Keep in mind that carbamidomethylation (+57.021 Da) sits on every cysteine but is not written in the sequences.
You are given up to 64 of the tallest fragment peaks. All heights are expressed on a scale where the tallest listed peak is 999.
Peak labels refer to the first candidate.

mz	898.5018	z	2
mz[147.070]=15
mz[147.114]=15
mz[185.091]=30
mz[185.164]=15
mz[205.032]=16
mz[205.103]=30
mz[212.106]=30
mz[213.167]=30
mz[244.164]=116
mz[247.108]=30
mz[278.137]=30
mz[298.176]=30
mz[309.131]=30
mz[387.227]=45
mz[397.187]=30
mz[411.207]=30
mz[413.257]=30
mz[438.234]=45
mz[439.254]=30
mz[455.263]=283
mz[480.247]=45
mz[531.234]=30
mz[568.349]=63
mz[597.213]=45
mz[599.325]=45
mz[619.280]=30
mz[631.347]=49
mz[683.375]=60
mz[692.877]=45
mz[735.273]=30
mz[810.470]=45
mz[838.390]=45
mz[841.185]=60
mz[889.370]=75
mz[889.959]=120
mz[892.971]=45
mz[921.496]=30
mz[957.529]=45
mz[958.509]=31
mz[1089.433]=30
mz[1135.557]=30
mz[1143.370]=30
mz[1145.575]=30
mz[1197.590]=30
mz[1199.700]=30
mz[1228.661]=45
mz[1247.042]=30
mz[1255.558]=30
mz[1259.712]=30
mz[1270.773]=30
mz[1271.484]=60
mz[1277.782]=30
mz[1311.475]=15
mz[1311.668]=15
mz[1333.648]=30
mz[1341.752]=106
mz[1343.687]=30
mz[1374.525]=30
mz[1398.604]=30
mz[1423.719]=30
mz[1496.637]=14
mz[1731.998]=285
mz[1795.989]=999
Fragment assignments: 147.114 -> y1 | 244.164 -> y2 | 455.263 -> y4 | 568.349 -> y5 | 810.470 -> y7 | 1228.661 -> b11 | 1341.752 -> b12 | 438.234 -> y4-NH3 | 683.375 -> y12-H2O^2 | 185.164 -> a2
Call: LVEANALKM(+15.99)EIIPNPK
Confidence in the match: 90%
Elemental formula: C80H138N20O24S
Matched intensity: 21%
Cleavages seen: 5 of 15
From protein: UTP--glucose-1-phosphate uridylyltransferase (E5676_scaffold451G001650, A0A5D3BPF1)
Species: Cucumis melo
Measured neutral mass: 1794.989 Da
Residues whose order the peaks leave open: L1-M9, E10-I11, P13-N14

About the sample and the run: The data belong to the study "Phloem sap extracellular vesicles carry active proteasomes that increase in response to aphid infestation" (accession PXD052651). Taxon: Cucumis melo var. momordica. The study characterises the proteome of extracellular vesicles isolated from melon phloem sap and asks how it changes in response to aphid infestation. Vesicle samples from aphid-infested and non-infested plants were analysed; each run holds two pooled samples, with two runs per condition. Digested with trypsin. What were the spectra measured on? TripleTOF 5600.